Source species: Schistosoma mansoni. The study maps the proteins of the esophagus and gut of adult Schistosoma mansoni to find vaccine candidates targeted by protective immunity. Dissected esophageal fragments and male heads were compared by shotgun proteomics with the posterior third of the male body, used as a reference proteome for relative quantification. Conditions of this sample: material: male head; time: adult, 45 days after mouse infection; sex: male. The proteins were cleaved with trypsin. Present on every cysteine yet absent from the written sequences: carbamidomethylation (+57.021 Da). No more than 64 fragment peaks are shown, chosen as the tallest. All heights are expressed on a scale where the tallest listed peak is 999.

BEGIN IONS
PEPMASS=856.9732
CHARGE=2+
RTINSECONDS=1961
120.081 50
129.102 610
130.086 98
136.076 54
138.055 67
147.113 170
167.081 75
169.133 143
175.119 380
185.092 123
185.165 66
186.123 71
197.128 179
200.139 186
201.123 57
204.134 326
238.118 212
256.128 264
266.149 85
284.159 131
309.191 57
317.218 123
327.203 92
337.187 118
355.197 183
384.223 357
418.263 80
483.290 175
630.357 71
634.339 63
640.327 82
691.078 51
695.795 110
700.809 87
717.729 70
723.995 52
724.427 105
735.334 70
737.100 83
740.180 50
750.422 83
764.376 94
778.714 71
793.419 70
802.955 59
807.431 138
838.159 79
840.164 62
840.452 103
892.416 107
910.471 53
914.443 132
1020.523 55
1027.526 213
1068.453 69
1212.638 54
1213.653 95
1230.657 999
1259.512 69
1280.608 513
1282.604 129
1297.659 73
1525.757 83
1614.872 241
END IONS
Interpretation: VPSAKPIKEESETIGK
Estimated probability: 99%
Molecular formula: C75H129N19O26
Calculated mass: 1711.9356 Da
Precursor error: -2.2 ppm
Intensity explained: 52%
Organism: Schistosoma mansoni
Measured neutral mass: 1711.932 Da
Stretches of unproven order: V1-P2, P6-I7, S11-E12
Fragment ions:
y1 147.113
y2 204.134
y3 317.218
y4 418.263
y6 634.339
y8 892.416
y9 1020.523
y11 1230.657
b2 197.128
b3 284.159
b4 355.197
b5 483.290
y1-H2O 129.102
y1-NH3 130.086
y2-H2O 186.123
y11-H2O 1212.638
b3-H2O 266.149
b4-H2O 337.187
a2 169.133
a4 327.203
internal PSA-H2O 238.118
internal PSA 256.128
internal PSAK 384.223